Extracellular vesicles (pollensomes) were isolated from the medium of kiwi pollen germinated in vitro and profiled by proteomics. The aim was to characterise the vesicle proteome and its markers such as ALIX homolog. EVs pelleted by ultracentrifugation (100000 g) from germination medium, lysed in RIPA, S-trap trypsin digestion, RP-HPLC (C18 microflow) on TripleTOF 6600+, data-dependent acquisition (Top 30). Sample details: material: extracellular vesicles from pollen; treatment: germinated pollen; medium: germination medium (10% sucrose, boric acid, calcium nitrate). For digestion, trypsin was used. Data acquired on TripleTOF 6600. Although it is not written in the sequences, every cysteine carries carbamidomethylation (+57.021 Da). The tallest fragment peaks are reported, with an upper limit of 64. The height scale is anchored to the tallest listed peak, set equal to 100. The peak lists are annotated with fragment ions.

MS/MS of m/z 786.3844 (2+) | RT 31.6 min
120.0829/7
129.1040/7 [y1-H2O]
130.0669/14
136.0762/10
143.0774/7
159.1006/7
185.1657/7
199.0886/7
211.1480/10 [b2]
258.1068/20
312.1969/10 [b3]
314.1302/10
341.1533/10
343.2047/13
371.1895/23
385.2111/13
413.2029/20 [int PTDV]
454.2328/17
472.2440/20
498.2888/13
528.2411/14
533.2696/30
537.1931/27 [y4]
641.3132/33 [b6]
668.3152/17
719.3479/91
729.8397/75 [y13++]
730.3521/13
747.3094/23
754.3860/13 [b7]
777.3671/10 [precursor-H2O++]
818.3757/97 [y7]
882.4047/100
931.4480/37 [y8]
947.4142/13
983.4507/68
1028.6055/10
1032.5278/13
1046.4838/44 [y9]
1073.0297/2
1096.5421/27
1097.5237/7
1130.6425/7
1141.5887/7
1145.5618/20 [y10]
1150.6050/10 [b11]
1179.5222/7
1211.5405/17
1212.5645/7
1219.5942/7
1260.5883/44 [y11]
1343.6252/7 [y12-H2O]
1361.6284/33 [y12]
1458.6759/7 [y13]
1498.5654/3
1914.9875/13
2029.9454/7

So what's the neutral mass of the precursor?
1570.754 Da, i.e. (m/z − 1.00728) × 2.

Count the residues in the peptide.
14 residues in total.

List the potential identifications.
IPTDVDLPAIDCDK
How sure: 99%

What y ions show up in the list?
y4, y7, y8, y9, y10, y11, y12 and y13.